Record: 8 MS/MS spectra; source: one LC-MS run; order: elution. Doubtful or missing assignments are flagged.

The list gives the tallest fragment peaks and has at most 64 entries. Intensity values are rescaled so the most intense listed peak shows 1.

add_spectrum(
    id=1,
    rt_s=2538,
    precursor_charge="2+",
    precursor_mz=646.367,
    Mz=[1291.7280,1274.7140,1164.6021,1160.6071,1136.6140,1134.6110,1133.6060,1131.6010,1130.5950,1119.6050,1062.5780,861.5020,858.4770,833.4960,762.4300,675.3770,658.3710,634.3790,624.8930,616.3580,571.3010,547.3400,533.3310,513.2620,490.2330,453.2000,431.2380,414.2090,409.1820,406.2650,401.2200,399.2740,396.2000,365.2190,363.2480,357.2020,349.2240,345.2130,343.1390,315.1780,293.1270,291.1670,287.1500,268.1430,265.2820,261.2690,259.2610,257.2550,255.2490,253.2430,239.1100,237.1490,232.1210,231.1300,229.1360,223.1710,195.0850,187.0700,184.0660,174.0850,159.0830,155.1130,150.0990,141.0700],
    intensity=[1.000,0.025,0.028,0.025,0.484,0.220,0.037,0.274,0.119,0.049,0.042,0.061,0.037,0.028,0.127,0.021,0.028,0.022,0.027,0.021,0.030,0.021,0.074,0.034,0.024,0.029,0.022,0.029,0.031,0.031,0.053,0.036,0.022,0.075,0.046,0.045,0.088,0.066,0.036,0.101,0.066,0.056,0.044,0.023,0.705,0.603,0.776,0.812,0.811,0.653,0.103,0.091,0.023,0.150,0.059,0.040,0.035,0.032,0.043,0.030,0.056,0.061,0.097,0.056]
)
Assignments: [(431.2380, "y3+ +QQR"), (658.3710, "y5+ +QV"), (858.4770, "y7+ +VT"), (533.3310, "b2+ +(tmtpro)-EV"), (634.3790, "b3+ +T"), (762.4300, "b4+ +Q"), (861.5020, "b5+ +V"), (414.2090, "y3-NH3+"), (616.3580, "b3-H2O+"), (406.2650, "a1+"), (1291.7280, "parent+")]
Possible sequences:
* (tmtpro)-EVTQVQQR: fairly confident
Share of listed intensity explained: 16% | Species: Cricetulus griseus | Measured neutral mass: 1290.719 Da

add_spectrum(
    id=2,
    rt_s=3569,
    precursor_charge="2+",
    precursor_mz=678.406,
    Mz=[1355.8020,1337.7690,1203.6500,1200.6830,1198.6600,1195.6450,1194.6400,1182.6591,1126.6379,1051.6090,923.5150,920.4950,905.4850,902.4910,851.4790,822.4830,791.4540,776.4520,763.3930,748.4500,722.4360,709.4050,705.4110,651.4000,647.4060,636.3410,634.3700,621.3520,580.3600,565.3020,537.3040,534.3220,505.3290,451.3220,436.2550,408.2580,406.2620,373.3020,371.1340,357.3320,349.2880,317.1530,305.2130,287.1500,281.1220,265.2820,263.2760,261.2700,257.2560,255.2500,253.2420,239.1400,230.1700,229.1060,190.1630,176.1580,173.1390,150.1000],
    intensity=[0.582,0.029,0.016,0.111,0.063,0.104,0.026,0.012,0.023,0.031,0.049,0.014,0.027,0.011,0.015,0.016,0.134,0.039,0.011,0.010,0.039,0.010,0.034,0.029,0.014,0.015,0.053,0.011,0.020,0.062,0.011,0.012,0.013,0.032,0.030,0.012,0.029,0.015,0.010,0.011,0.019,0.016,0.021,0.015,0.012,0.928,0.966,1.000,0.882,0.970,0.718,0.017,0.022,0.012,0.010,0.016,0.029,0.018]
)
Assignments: [(451.3220, "y1+ +K(tmtpro)"), (580.3600, "y2+ +E"), (651.4000, "y3+ +A"), (722.4360, "y4+ +A"), (851.4790, "y5+ +E"), (406.2620, "b1+ +(tmtpro)-T"), (505.3290, "b2+ +V"), (634.3700, "b3+ +E"), (705.4110, "b4+ +A"), (776.4520, "b5+ +A"), (905.4850, "b6+ +E"), (748.4500, "a5+"), (1355.8020, "parent+"), (305.2130, "cleaved tag")]
Possible sequences:
* (tmtpro)-TVEAAEK(tmtpro): fairly confident
Share of listed intensity explained: 13% | Measured neutral mass: 1354.797 Da

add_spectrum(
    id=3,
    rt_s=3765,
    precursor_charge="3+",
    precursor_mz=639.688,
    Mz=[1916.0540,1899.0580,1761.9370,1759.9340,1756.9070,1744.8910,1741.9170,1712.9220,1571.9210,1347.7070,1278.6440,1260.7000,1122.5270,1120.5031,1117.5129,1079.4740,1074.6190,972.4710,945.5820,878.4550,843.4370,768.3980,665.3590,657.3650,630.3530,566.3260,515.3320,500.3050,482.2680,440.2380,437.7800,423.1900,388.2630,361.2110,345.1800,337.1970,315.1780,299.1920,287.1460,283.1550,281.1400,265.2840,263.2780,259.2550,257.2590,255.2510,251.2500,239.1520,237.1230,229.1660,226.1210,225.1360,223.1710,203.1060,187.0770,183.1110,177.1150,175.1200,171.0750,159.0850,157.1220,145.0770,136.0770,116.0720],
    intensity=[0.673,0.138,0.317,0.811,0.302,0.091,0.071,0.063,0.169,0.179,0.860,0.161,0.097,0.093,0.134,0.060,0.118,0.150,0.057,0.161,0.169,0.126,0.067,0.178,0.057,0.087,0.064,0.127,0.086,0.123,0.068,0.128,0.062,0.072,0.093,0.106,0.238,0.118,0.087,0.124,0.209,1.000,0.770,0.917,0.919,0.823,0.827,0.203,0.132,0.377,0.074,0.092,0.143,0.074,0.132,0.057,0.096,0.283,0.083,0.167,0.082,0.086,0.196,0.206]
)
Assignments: [(175.1200, "y1+ +R"), (657.3650, "y6+"), (843.4370, "y8+ +GE"), (972.4710, "y9+ +E"), (437.7800, "b6++"), (945.5820, "b7+ +A"), (1074.6190, "b8+ +E"), (566.3260, "b9++ +G"), (1260.7000, "b10+ +E"), (1347.7070, "b11+ +S"), (482.2680, "y4-NH3+"), (768.3980, "y7-H2O+"), (515.3320, "b2-NH3+"), (665.3590, "b11-H2O++")]
Possible sequences:
* (tmtpro)-RAIASAAEGESAPQVR: fairly confident
Share of listed intensity explained: 12% | Measured neutral mass: 1916.042 Da

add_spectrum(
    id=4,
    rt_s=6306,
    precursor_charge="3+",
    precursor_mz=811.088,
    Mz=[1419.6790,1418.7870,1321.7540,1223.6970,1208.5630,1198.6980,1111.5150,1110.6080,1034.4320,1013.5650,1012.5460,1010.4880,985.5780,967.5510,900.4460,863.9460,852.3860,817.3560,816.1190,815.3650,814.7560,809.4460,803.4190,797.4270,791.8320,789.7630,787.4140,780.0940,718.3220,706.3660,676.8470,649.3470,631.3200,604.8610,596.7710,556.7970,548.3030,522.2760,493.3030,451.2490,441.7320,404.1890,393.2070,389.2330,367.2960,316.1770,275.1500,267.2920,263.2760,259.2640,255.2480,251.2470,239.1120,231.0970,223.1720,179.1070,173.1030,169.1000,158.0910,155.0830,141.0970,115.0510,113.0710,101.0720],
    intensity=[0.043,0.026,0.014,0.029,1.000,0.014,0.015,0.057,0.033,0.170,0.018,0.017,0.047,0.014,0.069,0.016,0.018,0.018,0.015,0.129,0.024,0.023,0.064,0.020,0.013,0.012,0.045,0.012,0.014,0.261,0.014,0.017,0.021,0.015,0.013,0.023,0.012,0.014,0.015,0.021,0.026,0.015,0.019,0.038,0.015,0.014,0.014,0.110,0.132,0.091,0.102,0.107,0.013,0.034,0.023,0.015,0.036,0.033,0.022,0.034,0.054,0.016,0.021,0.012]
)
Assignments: [(404.1890, "y4+"), (718.3220, "y8+"), (815.3650, "y9+ +P"), (1111.5150, "y12+ +PAQ"), (1208.5630, "y13+ +P"), (548.3030, "b3+ +(tmtpro)-GEG"), (649.3470, "b4+ +T"), (706.3660, "b5+ +G"), (803.4190, "b6+ +P"), (1013.5650, "b8+ +PL"), (1110.6080, "b9+ +P"), (1223.6970, "b10+ +L"), (158.0910, "y1-NH3+"), (115.0510, "int. GG"), (155.0830, "int. GP"), (101.0720, "Imm-Q")]
Possible sequences:
* (tmtpro)-GEGTGPPLPLPPAQPGAEGGGDR: confident
Share of listed intensity explained: 55% | Measured neutral mass: 2430.242 Da

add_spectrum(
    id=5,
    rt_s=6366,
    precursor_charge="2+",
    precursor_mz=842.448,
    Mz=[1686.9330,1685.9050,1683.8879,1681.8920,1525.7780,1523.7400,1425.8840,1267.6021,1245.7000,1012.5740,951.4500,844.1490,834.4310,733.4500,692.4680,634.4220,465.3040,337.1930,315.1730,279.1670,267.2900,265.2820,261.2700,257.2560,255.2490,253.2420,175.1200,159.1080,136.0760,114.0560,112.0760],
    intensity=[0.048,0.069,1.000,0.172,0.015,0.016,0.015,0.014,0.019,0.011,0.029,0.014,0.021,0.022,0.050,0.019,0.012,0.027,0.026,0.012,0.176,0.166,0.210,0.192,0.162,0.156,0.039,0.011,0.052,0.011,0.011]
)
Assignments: [(175.1200, "y1+ +R"), (951.4500, "y7+"), (733.4500, "b4+"), (1683.8879, "parent+"), (136.0760, "Imm-Y")]
Possible sequences:
* (tmtpro)-IISDYQQLEDR: tentative
Measured neutral mass: 1682.881 Da

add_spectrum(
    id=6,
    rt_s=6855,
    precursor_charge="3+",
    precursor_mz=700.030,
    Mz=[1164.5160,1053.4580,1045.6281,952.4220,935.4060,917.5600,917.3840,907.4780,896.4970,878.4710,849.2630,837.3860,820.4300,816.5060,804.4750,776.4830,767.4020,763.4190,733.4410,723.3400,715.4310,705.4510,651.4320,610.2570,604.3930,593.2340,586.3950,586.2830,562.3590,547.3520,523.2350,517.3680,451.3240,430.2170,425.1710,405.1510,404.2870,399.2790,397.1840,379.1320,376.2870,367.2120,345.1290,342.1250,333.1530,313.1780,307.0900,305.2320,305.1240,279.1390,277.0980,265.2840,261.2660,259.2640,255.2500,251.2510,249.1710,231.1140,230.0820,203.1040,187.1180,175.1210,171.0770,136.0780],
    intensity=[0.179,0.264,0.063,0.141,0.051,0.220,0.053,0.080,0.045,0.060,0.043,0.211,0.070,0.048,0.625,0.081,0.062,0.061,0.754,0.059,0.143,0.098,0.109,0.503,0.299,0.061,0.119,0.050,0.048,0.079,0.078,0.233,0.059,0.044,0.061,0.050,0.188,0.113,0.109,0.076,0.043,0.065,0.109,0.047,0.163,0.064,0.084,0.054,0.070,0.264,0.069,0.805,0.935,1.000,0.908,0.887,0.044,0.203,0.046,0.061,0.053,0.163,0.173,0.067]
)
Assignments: [(175.1210, "y1+ +R"), (523.2350, "y4+ +TSC(cam)"), (610.2570, "y5+ +S"), (723.3400, "y6+ +L"), (837.3860, "y7+ +N"), (952.4220, "y8+ +D"), (1053.4580, "y9+ +T"), (404.2870, "b1+ +(tmtpro)-V"), (517.3680, "b2+ +L"), (604.3930, "b3+ +S"), (733.4410, "b4+ +E"), (804.4750, "b5+ +A"), (917.5600, "b6+ +L"), (1045.6281, "b7+ +Q"), (405.1510, "y3-NH3+"), (593.2340, "y5-NH3+"), (935.4060, "y8-NH3+"), (1164.5160, "y10-NH3+"), (586.3950, "b3-H2O+"), (715.4310, "b4-H2O+"), (376.2870, "a1+"), (776.4830, "a5+")]
Possible sequences:
* (tmtpro)-VLSEALQTDNLSTSC(cam)R: confident
Share of listed intensity explained: 38% | Measured neutral mass: 2097.068 Da

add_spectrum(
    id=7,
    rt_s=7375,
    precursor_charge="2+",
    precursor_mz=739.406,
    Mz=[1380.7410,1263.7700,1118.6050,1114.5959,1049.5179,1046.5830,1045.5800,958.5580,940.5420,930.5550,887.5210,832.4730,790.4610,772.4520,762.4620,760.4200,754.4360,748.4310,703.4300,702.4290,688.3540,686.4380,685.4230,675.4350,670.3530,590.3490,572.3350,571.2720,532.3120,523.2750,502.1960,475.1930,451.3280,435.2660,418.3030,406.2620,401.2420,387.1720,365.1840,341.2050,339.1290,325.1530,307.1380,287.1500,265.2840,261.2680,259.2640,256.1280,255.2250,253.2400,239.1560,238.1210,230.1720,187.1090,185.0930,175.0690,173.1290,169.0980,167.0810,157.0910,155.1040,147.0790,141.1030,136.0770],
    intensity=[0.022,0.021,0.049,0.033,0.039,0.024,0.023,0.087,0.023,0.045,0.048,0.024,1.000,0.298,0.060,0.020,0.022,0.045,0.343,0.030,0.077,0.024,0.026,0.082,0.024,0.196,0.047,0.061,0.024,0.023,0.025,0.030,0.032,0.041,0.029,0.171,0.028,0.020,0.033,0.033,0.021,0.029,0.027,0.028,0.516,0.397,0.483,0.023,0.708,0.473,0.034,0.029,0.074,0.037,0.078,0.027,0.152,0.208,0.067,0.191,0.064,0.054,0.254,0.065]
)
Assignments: [(688.3540, "y7+"), (406.2620, "b1+ +(tmtpro)-T"), (590.3490, "b3+ +PS"), (703.4300, "b4+ +L"), (790.4610, "b5+ +S"), (887.5210, "b6+ +P"), (958.5580, "b7+ +A"), (1045.5800, "b8+ +S"), (670.3530, "y7-H2O+"), (572.3350, "b3-H2O+"), (685.4230, "b4-H2O+"), (772.4520, "b5-H2O+"), (940.5420, "b7-H2O+"), (1114.5959, "b9-H2O+"), (675.4350, "a4+"), (930.5550, "a7+"), (238.1210, "int. SPA-H2O"), (256.1280, "int. SPA"), (571.2720, "int. PASSLD"), (1046.5830, "b8+ 13C")]
Possible sequences:
* (tmtpro)-TPSLSPASSLDV: confident
Share of listed intensity explained: 36% | Measured neutral mass: 1476.797 Da

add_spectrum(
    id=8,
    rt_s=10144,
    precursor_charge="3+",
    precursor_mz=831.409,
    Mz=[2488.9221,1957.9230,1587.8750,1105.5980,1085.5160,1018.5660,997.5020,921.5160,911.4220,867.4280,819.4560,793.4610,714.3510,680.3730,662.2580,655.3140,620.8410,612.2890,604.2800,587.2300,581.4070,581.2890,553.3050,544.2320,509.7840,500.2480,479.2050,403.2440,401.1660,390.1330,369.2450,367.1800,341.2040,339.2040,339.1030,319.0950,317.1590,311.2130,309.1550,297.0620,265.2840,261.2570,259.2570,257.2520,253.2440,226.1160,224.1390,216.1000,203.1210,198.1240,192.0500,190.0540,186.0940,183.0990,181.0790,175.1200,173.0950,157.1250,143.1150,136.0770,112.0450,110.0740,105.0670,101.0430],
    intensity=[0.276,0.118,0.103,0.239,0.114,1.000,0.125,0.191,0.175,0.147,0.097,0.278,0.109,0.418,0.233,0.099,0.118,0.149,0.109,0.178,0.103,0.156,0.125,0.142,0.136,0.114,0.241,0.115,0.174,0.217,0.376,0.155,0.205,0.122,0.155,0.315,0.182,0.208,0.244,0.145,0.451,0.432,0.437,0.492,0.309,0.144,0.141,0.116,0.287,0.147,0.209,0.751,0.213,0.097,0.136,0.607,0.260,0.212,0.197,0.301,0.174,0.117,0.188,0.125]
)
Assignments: [(175.1200, "y1+ +R"), (680.3730, "y6+"), (793.4610, "y7+ +L"), (921.5160, "y8+ +Q"), (1018.5660, "y9+ +P"), (509.7840, "y9++"), (1105.5980, "y10+ +S"), (553.3050, "y10++"), (190.0540, "b1+ +(ac)-M(ox)"), (319.0950, "b2+ +E"), (390.1330, "b3+ +A"), (662.2580, "b6+ +SQG"), (339.2040, "int. PQL"), (136.0770, "Imm-Y")]
Possible sequences:
* (ac)-M(ox)EASQGLAEVEALSPQLAASYLR: fairly confident
Share of listed intensity explained: 34% | Species: Cricetulus griseus | Measured neutral mass: 2491.205 Da

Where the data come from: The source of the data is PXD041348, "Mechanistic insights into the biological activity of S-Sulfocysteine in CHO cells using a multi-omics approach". Biological source: Cricetulus griseus. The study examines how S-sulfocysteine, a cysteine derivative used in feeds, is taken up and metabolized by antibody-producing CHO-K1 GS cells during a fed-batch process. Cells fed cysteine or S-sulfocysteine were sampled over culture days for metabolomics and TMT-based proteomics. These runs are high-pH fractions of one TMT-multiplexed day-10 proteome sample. Experimental condition: run type: fraction series; strain: CHO-K1 GS; material: cells; extract: tryptic peptides, high pH reversed-phase fraction; fraction: fraction 2. Enzyme used for proteolysis: trypsin. Mass spectrometer: timsTOF Pro.